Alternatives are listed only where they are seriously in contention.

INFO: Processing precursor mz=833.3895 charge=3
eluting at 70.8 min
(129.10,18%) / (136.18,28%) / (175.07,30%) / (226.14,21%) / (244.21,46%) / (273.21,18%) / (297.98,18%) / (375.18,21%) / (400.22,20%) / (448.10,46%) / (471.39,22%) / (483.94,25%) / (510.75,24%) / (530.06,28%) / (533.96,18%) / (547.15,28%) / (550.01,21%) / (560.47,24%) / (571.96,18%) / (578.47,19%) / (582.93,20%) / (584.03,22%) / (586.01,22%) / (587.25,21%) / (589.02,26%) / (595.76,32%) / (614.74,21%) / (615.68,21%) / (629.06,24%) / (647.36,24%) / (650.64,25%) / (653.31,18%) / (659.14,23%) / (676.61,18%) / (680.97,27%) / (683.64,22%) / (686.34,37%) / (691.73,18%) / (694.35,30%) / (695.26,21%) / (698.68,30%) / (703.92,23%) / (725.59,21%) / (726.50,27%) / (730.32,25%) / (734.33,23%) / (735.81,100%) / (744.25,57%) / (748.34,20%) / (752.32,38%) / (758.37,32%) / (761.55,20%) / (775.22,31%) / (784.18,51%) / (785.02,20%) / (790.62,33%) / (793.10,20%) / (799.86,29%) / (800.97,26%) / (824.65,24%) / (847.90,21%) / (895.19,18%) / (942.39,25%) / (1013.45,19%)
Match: RDSDNAVHAAAS[+79.9663]PLAPSNTPSDPK
Chance of being right: 0.90
Modifications: phosphorylation on S12; Monoisotopic mass: 2497.1235 Da; Mass error: +9.3 ppm; Share of listed intensity explained: 20%; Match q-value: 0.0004; Protein: Transcriptional regulatory protein UME6 (UME6, P39001); Measured neutral mass: 2497.147 Da; Residues whose order the peaks leave open: R1-A6, V7-H8, A10-L14, P16-D22, P23-K24
Annotated peaks:
  244.21 y2
  448.10 b8^2
  752.32 b23-H3PO4^3 or b22^3
  758.37 y7 or b7
  694.35 b14-H3PO4^2
  942.39 y9
  730.32 a7 or b15-H3PO4^2
  483.94 b9^2
  659.14 b6
  226.14 y2-H2O
  1013.45 y10
  129.10 a1 or y1-H2O

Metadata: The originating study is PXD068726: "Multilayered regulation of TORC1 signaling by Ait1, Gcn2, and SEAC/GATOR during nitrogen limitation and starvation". Sampled organism(s): Saccharomyces cerevisiae. Enzyme used for proteolysis: trypsin. The data come from Orbitrap Fusion Lumos. Fragments were measured at unit resolution, so match them within 0.5 m/z.